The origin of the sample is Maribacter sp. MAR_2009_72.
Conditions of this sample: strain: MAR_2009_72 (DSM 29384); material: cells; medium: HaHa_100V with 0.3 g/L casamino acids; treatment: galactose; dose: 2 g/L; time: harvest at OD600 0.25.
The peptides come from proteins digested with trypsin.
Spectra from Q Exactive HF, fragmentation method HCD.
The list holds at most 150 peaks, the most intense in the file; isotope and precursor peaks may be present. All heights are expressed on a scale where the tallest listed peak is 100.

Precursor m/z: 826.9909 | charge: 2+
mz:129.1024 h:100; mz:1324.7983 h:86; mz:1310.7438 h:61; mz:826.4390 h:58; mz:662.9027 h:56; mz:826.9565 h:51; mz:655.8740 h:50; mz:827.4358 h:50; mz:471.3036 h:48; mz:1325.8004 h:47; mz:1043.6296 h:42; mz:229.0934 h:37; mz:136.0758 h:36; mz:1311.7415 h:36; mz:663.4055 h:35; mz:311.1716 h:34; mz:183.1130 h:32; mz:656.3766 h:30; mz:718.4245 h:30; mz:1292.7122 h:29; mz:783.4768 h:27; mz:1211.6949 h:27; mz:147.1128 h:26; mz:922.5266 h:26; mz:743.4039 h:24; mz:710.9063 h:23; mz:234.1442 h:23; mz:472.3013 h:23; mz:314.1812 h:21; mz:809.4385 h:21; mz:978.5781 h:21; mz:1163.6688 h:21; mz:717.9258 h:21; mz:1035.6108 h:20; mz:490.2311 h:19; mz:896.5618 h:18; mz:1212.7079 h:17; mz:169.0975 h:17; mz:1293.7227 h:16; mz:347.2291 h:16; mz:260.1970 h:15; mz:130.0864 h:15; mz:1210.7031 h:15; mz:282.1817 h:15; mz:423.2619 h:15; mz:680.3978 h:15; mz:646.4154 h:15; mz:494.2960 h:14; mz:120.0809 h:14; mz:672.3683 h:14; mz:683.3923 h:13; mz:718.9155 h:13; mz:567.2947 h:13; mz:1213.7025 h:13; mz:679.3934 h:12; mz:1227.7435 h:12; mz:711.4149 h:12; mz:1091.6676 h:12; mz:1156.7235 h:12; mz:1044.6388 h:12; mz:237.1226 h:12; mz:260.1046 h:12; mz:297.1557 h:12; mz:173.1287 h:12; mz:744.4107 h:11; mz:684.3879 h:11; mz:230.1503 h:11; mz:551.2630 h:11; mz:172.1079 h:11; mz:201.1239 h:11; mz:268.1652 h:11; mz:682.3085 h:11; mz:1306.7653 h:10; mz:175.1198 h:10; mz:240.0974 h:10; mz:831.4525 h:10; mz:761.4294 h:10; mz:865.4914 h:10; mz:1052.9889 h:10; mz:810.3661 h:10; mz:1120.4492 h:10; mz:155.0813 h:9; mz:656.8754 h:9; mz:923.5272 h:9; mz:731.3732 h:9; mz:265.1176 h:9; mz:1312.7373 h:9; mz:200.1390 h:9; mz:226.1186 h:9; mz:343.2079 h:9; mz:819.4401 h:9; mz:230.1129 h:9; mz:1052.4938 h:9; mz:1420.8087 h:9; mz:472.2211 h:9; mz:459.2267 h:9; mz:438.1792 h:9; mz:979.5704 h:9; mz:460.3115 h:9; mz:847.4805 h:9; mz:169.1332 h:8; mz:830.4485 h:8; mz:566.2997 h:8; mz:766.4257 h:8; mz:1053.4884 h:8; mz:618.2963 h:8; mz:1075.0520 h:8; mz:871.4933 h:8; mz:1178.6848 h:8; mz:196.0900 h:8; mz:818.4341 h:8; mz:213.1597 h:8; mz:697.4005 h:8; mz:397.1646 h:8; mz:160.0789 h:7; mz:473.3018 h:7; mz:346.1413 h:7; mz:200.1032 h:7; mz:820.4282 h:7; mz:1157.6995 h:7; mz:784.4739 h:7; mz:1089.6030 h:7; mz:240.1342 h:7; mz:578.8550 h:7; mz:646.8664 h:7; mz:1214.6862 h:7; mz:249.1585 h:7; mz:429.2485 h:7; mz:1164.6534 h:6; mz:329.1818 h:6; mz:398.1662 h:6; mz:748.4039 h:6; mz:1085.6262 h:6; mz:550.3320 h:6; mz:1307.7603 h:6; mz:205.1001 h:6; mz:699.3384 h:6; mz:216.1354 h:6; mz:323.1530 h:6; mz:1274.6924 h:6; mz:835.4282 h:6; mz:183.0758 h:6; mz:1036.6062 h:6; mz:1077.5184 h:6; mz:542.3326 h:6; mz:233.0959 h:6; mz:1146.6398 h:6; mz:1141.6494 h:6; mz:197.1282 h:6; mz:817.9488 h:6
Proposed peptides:
- VTQPAIFLHSVILSK (confidence 99%)
Mods: none
Molecular formula: C78H129N19O20
Monoisotopic mass: 1651.9661 Da
Precursor error: +0.7 ppm
Measured neutral mass: 1651.967 Da
Order not shown by the fragments: V1-T2, S10-V11
What each peak is:
m/z 129.1024: y1-H2O
m/z 1324.7983: y12
m/z 662.9027: y12++
m/z 1325.8004: y12 13C
m/z 1043.6296: y9
m/z 663.4055: y12++ 13C
m/z 311.1716: b3-H2O
m/z 183.1130: b2-H2O
m/z 718.4245: y13-NH3++
m/z 783.4768: y7
m/z 147.1128: y1
m/z 234.1442: y2
m/z 717.9258: y13-H2O++
m/z 896.5618: y8
m/z 347.2291: y3
m/z 130.0864: y1-NH3
m/z 1210.7031: y11-NH3
m/z 282.1817: int PAI
m/z 646.4154: y6
m/z 120.0809: imm(F)
m/z 679.3934: int PAIFLH
m/z 1227.7435: y11
m/z 1156.7235: y10
m/z 1044.6388: y9 13C
m/z 297.1557: int QPA
m/z 173.1287: a2
m/z 201.1239: b2
m/z 1306.7653: b12
m/z 460.3115: y4
m/z 784.4739: y7 13C
m/z 578.8550: y10++
m/z 429.2485: int PAIF
m/z 329.1818: b3
m/z 1307.7603: b12 13C
m/z 216.1354: y2-H2O
m/z 542.3326: int PAIFL
Probable co-eluting peptide: MTKEQLLESVAYLK, 2+, precursor 826.95. Ions: b2 233.0959, y2 260.1970, y3 423.2619, b4 490.2311, y4 494.2960, b5 618.2963, y6 680.3978, b6 731.3732, y7 809.4385, y8 922.5266, y9 1035.6108, y10 1163.6688, y11 1292.7122, y12 1420.8087